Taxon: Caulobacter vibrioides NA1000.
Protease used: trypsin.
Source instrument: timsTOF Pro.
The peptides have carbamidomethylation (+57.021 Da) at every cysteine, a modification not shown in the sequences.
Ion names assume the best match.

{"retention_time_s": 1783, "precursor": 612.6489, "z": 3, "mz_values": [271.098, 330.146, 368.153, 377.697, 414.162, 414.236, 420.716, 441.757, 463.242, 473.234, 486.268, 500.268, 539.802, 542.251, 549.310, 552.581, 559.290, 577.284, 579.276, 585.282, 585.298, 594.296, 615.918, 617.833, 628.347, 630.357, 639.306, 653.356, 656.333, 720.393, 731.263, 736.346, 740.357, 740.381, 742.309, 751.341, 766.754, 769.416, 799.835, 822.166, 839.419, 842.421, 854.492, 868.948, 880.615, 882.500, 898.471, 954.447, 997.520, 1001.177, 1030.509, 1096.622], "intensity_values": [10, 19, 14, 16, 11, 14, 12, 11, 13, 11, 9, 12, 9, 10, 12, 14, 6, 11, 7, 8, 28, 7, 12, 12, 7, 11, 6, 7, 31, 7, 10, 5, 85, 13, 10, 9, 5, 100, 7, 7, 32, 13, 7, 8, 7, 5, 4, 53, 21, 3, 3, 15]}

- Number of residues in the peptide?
  Length: 18 residues.

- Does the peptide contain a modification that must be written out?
  Modifications to report: none.

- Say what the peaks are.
  b8	769.416
y7	740.357
y9	954.447
y8	839.419
b7	656.333
b6	585.298
b10	997.520
y5	463.242
y6	577.284
b9++	441.757
b11-H2O++	539.802
y17++	868.948
b7-NH3	639.306
y6-H2O	559.290
b9	882.500

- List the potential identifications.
  VKGDNAALLDVYNSAGTK, probability 0.99